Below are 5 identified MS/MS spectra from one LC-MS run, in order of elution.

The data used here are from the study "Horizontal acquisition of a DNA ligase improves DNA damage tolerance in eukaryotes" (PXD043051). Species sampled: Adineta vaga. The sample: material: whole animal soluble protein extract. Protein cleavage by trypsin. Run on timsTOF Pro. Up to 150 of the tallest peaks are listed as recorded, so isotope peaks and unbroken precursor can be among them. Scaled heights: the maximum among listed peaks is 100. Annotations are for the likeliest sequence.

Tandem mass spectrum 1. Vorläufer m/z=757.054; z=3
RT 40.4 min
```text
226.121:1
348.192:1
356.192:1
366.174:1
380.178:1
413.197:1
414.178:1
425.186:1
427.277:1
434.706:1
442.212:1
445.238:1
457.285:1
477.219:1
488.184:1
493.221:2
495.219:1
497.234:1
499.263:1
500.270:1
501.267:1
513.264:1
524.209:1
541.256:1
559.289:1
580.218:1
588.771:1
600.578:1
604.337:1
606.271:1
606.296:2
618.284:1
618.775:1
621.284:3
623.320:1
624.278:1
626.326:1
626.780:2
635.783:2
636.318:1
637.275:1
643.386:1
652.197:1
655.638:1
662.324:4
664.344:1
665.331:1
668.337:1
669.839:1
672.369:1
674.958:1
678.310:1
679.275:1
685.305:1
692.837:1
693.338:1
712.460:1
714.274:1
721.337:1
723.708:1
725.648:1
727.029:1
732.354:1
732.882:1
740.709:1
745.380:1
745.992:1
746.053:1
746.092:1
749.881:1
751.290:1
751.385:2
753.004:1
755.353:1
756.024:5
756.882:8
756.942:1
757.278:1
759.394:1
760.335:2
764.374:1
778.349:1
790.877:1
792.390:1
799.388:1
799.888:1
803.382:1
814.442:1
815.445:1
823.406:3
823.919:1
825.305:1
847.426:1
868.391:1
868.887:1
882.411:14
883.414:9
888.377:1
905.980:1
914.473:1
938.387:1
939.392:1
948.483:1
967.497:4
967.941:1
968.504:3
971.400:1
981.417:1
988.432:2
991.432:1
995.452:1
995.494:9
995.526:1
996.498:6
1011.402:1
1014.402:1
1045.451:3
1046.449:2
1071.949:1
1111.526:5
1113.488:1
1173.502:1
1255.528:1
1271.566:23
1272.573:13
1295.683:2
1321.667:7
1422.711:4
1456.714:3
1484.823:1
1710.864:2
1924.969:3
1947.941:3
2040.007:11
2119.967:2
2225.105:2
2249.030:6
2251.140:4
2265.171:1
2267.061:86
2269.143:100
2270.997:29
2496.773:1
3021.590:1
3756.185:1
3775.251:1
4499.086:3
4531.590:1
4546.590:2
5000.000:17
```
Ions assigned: 348.19 y3; 445.24 y4; 559.29 y5; 606.30 b5; 672.37 y6; 751.39 precursor-17^3; 755.35 b13-17^2; 759.39 y14-18^2; 790.88 b14-17^2; 799.39 b14^2; 799.89 b14^2 isotope; 814.44 y8; 823.92 y15-17^2; 847.43 b7; 905.98 y16^2; 948.48 b8; 1111.53 y10; 1295.68 b11; 1321.67 y12; 1422.71 y13; 1710.86 b15; 1924.97 y17; 2040.01 y18; 2269.14 precursor
Matches:
1. TKDNFQITPIHC(cam)AAINPNSK | 90%
Likely interfering peptide: RINDYYGLPQGTEHQC(cam)WK (3+, m/z 755.69): 493.22 y3; 499.26 b4; 621.28 y4; 662.32 b5; 882.41 b7; 988.43 y7; 995.49 b8; 1045.45 y8

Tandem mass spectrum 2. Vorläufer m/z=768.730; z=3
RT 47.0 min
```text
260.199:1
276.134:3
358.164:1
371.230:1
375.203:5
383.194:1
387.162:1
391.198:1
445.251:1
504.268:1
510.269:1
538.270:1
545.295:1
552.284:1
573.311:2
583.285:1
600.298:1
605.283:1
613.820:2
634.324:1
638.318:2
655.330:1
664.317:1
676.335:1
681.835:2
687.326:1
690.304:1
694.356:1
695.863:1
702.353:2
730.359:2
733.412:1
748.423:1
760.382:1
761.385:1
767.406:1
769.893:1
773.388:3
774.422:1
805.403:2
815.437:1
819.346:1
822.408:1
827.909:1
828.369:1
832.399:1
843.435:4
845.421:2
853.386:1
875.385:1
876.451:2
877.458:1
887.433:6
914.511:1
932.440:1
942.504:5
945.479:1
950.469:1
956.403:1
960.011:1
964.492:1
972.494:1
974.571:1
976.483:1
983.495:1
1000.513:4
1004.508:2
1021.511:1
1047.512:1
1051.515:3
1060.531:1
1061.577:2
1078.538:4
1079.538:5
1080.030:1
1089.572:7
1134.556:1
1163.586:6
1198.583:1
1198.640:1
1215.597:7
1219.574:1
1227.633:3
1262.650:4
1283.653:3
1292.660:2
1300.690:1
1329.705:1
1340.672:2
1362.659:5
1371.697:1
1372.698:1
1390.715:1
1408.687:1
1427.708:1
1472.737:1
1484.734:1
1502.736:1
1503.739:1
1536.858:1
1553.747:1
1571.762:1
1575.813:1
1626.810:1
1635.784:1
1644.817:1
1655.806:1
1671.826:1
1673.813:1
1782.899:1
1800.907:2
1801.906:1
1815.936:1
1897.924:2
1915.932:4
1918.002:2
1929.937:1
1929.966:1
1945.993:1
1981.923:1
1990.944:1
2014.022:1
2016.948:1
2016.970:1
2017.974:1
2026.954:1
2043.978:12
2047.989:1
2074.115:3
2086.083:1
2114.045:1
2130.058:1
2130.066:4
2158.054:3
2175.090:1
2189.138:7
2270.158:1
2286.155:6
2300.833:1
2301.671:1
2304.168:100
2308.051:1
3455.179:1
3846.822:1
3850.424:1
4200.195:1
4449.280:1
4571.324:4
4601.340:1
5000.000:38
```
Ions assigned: 260.20 y2; 358.16 internal-DEI; 371.23 y3-18; 387.16 b3; 504.27 y4; 545.30 b9^2; 583.29 b5; 613.82 b10^2; 681.84 y13^2; 702.35 a6; 730.36 b6; 733.41 y6; 815.44 a7; 827.91 b16-18^2; 843.44 b7; 914.51 a8; 942.50 b8; 964.49 y9; 1021.51 y10; 1060.53 y11-18; 1061.58 a9; 1078.54 y11; 1079.54 b20^2; 1080.03 b20^2 isotope; 1089.57 b9; 1215.60 y12; 1283.65 b11; 1340.67 b12; 1362.66 y13; 1427.71 b13; 1484.73 b14; 1553.75 b15-18; 1571.76 b15; 1782.90 b17-18; 1800.91 b17; 1801.91 b17 isotope; 1897.92 b18-18; 1915.93 b18; 1918.00 y18; 2026.95 b19-18; 2074.12 y19; 2130.07 a20; 2158.05 b20; 2189.14 y20; 2304.17 precursor
Matches:
1. DDRPVFLVFHGGSGSTKDEIK | 99%

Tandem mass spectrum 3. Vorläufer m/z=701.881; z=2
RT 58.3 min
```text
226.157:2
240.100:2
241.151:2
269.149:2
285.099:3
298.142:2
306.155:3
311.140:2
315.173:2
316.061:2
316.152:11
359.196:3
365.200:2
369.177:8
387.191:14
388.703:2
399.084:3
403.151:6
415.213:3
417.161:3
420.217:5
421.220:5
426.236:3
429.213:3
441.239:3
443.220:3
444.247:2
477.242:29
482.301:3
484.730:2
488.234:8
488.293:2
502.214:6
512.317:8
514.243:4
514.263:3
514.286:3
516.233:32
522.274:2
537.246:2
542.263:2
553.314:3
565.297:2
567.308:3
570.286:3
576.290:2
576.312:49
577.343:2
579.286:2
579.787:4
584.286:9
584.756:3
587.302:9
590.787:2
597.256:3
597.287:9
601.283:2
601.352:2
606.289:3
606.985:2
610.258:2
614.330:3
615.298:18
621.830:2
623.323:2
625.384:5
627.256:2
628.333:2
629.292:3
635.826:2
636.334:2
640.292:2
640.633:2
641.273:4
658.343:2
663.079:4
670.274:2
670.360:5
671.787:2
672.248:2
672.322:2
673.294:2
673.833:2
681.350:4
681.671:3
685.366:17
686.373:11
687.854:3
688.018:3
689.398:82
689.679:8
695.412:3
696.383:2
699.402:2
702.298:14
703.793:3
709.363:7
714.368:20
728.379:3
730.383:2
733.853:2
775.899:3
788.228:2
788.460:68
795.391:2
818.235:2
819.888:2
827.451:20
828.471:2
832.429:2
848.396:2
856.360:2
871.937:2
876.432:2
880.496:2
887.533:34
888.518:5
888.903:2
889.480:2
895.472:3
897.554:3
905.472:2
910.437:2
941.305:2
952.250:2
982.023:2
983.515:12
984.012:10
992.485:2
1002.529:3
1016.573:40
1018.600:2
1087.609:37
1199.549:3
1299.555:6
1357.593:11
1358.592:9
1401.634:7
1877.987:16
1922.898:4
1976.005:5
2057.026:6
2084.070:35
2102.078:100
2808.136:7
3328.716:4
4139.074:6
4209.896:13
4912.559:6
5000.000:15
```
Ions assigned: 298.14 b3-18; 316.15 b3; 359.20 a4; 369.18 b4-18; 387.19 b4; 420.22 y4; 477.24 y5; 488.23 a5; 516.23 b5; 576.31 y6; 587.30 a6; 597.29 b6-18; 615.30 b6; 686.37 a7; 689.40 y7; 714.37 b7; 788.46 y8; 827.45 b8; 887.53 y9; 1016.57 y10; 1087.61 y11
Matches:
1. SDIAEVVLVGGSTR | 99%

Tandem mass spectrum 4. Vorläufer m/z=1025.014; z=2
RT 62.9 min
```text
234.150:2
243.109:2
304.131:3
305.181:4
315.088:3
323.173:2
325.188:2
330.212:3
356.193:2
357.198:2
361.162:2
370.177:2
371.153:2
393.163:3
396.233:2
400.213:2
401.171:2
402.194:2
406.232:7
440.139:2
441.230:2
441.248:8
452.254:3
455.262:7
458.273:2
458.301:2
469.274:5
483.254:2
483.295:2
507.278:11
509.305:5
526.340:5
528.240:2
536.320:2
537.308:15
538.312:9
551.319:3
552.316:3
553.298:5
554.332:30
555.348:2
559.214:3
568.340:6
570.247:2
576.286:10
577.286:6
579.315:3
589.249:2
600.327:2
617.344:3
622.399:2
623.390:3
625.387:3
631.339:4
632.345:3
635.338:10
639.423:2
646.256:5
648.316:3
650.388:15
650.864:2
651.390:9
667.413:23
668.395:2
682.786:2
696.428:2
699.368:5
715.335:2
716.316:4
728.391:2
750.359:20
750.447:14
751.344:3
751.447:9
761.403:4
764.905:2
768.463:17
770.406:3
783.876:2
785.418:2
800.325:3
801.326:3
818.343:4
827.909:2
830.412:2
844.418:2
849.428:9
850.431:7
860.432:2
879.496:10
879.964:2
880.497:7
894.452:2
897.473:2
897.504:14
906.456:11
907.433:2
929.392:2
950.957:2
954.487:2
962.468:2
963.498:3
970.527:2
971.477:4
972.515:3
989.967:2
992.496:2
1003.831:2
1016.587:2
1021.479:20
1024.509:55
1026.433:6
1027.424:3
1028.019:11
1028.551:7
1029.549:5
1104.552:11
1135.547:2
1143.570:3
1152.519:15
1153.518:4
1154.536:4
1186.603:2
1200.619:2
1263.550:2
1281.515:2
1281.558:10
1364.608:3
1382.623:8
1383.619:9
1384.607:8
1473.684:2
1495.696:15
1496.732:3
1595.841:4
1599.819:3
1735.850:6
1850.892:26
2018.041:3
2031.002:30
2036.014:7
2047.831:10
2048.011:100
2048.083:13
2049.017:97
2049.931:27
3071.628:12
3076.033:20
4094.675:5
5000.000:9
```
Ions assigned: 234.15 y2; 243.11 internal-NQ; 305.18 y3; 356.19 internal-NQL; 406.23 y4; 441.25 b4; 455.26 internal-VNQL; 469.27 internal-NQLL; 507.28 y5; 536.32 b5-18; 537.31 b5-17; 538.31 b5-17 isotope; 554.33 b5; 635.34 y6; 639.42 a6; 650.39 b6-17; 651.39 b6-17 isotope; 667.41 b6; 750.36 y7; 750.45 b7-18; 751.45 b7-18 isotope; 768.46 b7; 849.43 y8; 850.43 y8 isotope; 879.50 b8-18; 880.50 b8-18 isotope; 897.50 b8; 906.46 y9; 1021.48 y10; 1028.55 b9; 1029.55 b9 isotope; 1143.57 b10; 1152.52 y11; 1153.52 y11 isotope; 1263.55 y12-18; 1281.56 y12; 1364.61 y13-18; 1382.62 y13; 1383.62 y13 isotope; 1495.70 y14; 1850.89 y17; 2049.02 precursor
Matches:
1. VVNQLLTEMDGVDQTTASK | 99%

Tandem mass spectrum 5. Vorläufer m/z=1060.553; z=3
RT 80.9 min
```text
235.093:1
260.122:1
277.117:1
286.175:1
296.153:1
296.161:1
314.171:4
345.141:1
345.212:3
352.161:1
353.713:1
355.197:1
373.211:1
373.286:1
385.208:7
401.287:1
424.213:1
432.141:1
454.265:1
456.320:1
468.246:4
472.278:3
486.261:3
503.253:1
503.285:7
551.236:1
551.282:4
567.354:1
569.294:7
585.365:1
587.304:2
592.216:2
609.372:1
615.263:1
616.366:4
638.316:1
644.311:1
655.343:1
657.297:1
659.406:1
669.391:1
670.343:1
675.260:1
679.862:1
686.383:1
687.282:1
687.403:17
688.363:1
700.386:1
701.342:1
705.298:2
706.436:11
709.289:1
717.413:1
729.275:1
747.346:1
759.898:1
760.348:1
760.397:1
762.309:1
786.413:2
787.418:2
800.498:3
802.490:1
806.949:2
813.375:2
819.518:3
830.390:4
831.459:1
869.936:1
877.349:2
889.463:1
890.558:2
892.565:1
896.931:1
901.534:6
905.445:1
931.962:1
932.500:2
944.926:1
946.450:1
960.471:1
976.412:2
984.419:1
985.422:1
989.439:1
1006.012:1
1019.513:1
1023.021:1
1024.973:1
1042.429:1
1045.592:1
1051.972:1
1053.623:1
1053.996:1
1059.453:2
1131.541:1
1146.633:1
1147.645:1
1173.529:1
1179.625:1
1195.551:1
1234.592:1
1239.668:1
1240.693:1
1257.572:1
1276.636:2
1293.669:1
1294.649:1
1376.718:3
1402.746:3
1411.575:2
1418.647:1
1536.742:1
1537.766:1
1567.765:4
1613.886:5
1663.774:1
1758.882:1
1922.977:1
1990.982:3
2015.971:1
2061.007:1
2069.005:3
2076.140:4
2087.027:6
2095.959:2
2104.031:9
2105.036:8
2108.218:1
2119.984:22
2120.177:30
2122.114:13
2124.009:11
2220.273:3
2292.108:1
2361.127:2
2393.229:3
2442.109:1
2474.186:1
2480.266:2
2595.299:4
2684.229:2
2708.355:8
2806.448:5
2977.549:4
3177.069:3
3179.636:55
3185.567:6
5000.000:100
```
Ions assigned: 260.12 b3; 345.21 y6-17^2; 355.20 b4-18; 373.21 b4; 401.29 y3; 454.27 b5-18; 472.28 b5; 567.35 b6-18; 585.37 b6; 700.39 b7; 706.44 y6; 802.49 y7-17; 806.95 y14^2; 819.52 y7; 889.46 b18^2; 890.56 y8; 1053.62 y9; 1402.75 y12; 1567.77 b16; 1922.98 b19-18; 2361.13 b23; 2393.23 y22; 2474.19 b24; 2480.27 y23; 2595.30 y24; 2708.36 b26; 2977.55 y28; 3179.64 precursor
Matches:
1. TTGIVLDSGDGVTHDVPIYEGYALPHAILR | 90%
Likely interfering peptide: MMVDDIGDVTITNDGATILK (2+, m/z 1061.53): 592.22 b5; 705.30 b6; 717.41 y7; 831.46 y8; 877.35 b8; 976.41 b9; 1045.59 y10; 1146.63 y11